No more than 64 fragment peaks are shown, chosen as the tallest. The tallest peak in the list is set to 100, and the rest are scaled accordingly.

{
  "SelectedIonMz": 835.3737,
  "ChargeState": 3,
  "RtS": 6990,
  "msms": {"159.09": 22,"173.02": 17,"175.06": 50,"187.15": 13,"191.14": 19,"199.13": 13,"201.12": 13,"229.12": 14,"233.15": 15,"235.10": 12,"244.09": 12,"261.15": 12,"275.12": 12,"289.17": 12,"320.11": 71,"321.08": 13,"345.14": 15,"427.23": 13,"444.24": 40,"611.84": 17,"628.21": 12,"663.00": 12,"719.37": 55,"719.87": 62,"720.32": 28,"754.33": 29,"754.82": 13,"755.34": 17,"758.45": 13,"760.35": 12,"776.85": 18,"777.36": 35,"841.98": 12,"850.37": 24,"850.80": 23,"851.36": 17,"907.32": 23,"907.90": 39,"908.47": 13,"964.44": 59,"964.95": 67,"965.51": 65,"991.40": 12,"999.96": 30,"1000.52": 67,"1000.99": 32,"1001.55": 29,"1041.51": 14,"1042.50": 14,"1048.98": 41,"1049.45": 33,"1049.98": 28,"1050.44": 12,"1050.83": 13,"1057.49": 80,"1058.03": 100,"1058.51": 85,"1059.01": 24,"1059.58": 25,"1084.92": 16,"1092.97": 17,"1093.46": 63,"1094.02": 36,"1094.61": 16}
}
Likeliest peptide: GDFANANN[Deamidated]FDNTYGQVSEDLRR
Probability: 45%
Competing matches: GDFANAN[Deamidated]NFDNTYGQVSEDLRR, 20%; GDFANANNFDN[Deamidated]TYGQVSEDLRR, 15%; GDFAN[Deamidated]ANNFDNTYGQVSEDLRR, 10%; anything else, 10%
Protein: Fibrinogen alpha chain (Fga, E9PV24)
Protein positions: 116-137
Organism: Mus musculus
Interpreted peaks, assuming the first: b2 = 173.02, y1 = 175.06, b3 = 320.11, y3-NH3 = 427.23, y3 = 444.24, y10(2+) = 611.84, y12(2+) = 719.37, y6-NH3 = 758.45, y13(2+) = 777.36, y14(2+) = 850.37, y15(2+) = 907.90, y16(2+) = 964.95, y17(2+) = 1000.52, y9-H2O = 1041.51, y9-NH3 = 1042.50, y18(2+) = 1057.49, y19(2+) = 1093.46

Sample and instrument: Source organism: Mus musculus. Cleaved with trypsin. Fragment m/z values are accurate only to about 0.5.